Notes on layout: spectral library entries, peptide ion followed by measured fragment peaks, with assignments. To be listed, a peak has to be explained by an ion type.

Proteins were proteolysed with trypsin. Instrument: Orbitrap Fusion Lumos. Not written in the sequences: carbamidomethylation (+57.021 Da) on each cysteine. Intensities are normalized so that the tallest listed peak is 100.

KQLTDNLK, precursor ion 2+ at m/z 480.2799
101.070 ... 6 immonium Q,
101.107 ... 6 a1+,
129.102 ... 100 y1-H2O+,
130.086 ... 19 y1-NH3+,
147.113 ... 38 y1+,
214.154 ... 4 internal-QL-CO,
239.150 ... 13 b2-H2O+,
240.133 ... 19 b2-NH3+,
242.149 ... 3 internal-QL,
257.160 ... 7 b2+,
260.196 ... 10 y2+,
331.124 ... 9 internal-TDN,
353.216 ... 4 b3-NH3+,
357.213 ... 4 y3-NH3+,
370.243 ... 5 b3+,
374.238 ... 18 y3+,
407.227 ... 4 b7++,
444.208 ... 11 internal-LTDN,
489.264 ... 12 y4+,
573.288 ... 4 y5-NH3+,
586.321 ... 5 b5+,
590.313 ... 31 y5+,
683.335 ... 15 b6-NH3+,
685.384 ... 16 y6-H2O+,
700.365 ... 13 b6+,
703.397 ... 79 y6+,
796.416 ... 6 b7-NH3+,
813.448 ... 15 b7+,
814.430 ... 46 y7-NH3+,
831.453 ... 46 y7+,
959.550 ... 93 parent+
Confidence: near certain, 99%

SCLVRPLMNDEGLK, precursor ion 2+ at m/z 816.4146
129.102 ... 29 y1-H2O+,
130.086 ... 29 y1-NH3+,
147.113 ... 53 y1+,
220.074 ... 5 a2+,
242.186 ... 4 y2-H2O+,
248.069 ... 31 b2+,
260.196 ... 23 y2+,
302.098 ... 3 internal-DEG,
317.218 ... 34 y3+,
361.154 ... 21 b3+,
428.250 ... 14 y4-H2O+,
446.260 ... 31 y4+,
460.221 ... 4 b4+,
561.292 ... 4 y5+,
571.249 ... 7 internal-PLMND,
616.323 ... 30 b5+,
658.313 ... 4 b11++,
675.333 ... 7 y6+,
798.467 ... 11 a7+,
806.371 ... 3 y7+,
826.450 ... 16 b7+,
929.500 ... 9 a8+,
957.497 ... 19 b8+,
998.497 ... 4 y9-H2O+,
1016.505 ... 23 y9+,
1071.540 ... 17 b9+,
1155.575 ... 10 y10-NH3+,
1172.615 ... 4 y10+,
1186.568 ... 100 b10+,
1254.645 ... 5 y11-NH3+,
1271.672 ... 5 y11+,
1287.610 ... 12 a11+,
1315.612 ... 29 b11+,
1344.635 ... 14 a12+,
1372.632 ... 71 b12+,
1384.756 ... 6 y12+,
1457.720 ... 46 a13+,
1485.712 ... 22 b13+
Confidence: near certain, 99%

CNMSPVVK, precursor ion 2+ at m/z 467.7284
104.052 ... 10 immonium M,
129.102 ... 49 y1-H2O+,
130.086 ... 47 y1-NH3+,
133.043 ... 93 a1+,
147.113 ... 90 y1+,
169.133 ... 22 internal-PV-CO,
197.129 ... 35 internal-PV,
228.170 ... 10 y2-H2O+,
246.181 ... 64 y2+,
258.053 ... 32 b2-NH3+,
266.148 ... 11 internal-SPV-H2O,
275.081 ... 65 b2+,
284.159 ... 28 internal-SPV,
296.196 ... 25 internal-PVV,
383.229 ... 18 internal-SPVV,
389.094 ... 10 b3-NH3+,
406.118 ... 19 b3+,
415.200 ... 13 internal-MSPV,
442.300 ... 100 y4+,
458.722 ... 10 parent-H2O++,
475.141 ... 12 b4-H2O+,
476.127 ... 13 b4-NH3+,
493.154 ... 12 b4+,
511.320 ... 14 y5-H2O+,
529.333 ... 71 y5+,
660.375 ... 78 y6+,
671.261 ... 9 b6-H2O+,
672.250 ... 8 b6-NH3+,
757.392 ... 16 y7-NH3+,
774.415 ... 41 y7+
Confidence: near certain, 99%

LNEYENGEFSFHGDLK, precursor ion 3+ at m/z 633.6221
102.055 ... 26 immonium E,
110.071 ... 50 immonium H,
120.081 ... 50 immonium F,
129.102 ... 47 y1-H2O+,
130.086 ... 20 y1-NH3+,
136.075 ... 92 immonium Y,
147.113 ... 49 y1+,
172.072 ... 13 internal-NG,
187.070 ... 12 internal-GE,
200.139 ... 26 a2+,
211.108 ... 43 b2-NH3+,
216.098 ... 18 internal-NE-CO,
226.082 ... 25 internal-NE-H2O,
228.134 ... 72 b2+,
242.187 ... 12 y2-H2O+,
244.092 ... 38 internal-NE,
260.197 ... 100 y2+,
265.117 ... 46 internal-EY-CO,
293.112 ... 25 internal-EY,
301.114 ... 16 internal-ENG,
310.116 ... 23 internal-HGD,
340.151 ... 23 b3-NH3+,
357.176 ... 21 b3+,
375.226 ... 10 y3+,
423.201 ... 14 internal-HGDL,
432.245 ... 49 y4+,
475.739 ... 15 y8++,
568.772 ... 16 y10++,
569.300 ... 75 y5+,
617.284 ... 10 y11-NH3++,
625.789 ... 17 y11++,
681.316 ... 21 y12-H2O++,
681.804 ... 19 y12-NH3++,
716.370 ... 24 y6+,
771.846 ... 11 y13++,
803.405 ... 72 y7+,
950.471 ... 97 y8+,
1136.542 ... 59 y10+,
1250.583 ... 55 y11+,
1361.599 ... 12 y12-H2O+
Confidence: near certain, 99%

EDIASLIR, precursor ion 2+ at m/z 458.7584
102.055 ... 6 a1+,
141.066 ... 19 internal-AS-H2O,
157.133 ... 3 internal-IA-CO,
158.091 ... 2 y1-NH3+,
159.076 ... 14 internal-AS,
175.119 ... 19 y1+,
185.127 ... 2 internal-IA,
201.123 ... 8 internal-SL,
217.082 ... 8 a2+,
227.066 ... 16 b2-H2O+,
227.175 ... 2 internal-LI,
245.076 ... 17 b2+,
271.176 ... 7 y2-NH3+,
288.202 ... 10 y2+,
340.149 ... 11 b3-H2O+,
358.159 ... 2 b3+,
384.259 ... 2 y3-NH3+,
401.286 ... 15 y3+,
411.186 ... 2 b4-H2O+,
488.318 ... 65 y4+,
541.342 ... 9 y5-H2O+,
559.355 ... 100 y5+,
672.438 ... 28 y6+,
787.462 ... 8 y7+
Confidence: near certain, 99%

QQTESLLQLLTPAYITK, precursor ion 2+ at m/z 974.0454
101.071 ... 6 a1+,
129.102 ... 6 y1-H2O+,
136.075 ... 8 immonium Y,
147.112 ... 16 y1+,
169.097 ... 11 internal-PA,
231.096 ... 9 internal-TE,
239.113 ... 11 b2-H2O+,
240.097 ... 25 b2-NH3+,
242.149 ... 9 internal-LQ,
248.159 ... 24 y2+,
257.125 ... 13 b2+,
270.145 ... 8 internal-TPA,
300.119 ... 16 internal-TES-H2O,
318.129 ... 6 internal-TES,
332.159 ... 30 internal-PAY,
341.145 ... 26 b3-NH3+,
355.235 ... 9 internal-LLQ,
361.244 ... 15 y3+,
383.227 ... 6 internal-LTPA,
445.243 ... 12 internal-PAYI,
469.203 ... 10 b4-H2O+,
470.189 ... 12 b4-NH3+,
524.310 ... 11 y4+,
546.290 ... 13 internal-PAYIT,
557.222 ... 8 b5-NH3+,
669.315 ... 10 b6-H2O+,
670.305 ... 8 b6-NH3+,
692.397 ... 100 y6+,
782.408 ... 7 b7-H2O+,
783.385 ... 7 b7-NH3+,
793.445 ... 40 y7+,
800.424 ... 6 b7+,
906.528 ... 27 y8+,
910.464 ... 11 b8-H2O+,
965.535 ... 6 parent-NH3++,
1019.613 ... 18 y9+,
1023.539 ... 11 b9-H2O+,
1130.648 ... 8 y10-NH3+,
1147.677 ... 14 y10+,
1260.748 ... 21 y11+
Confidence: near certain, 99%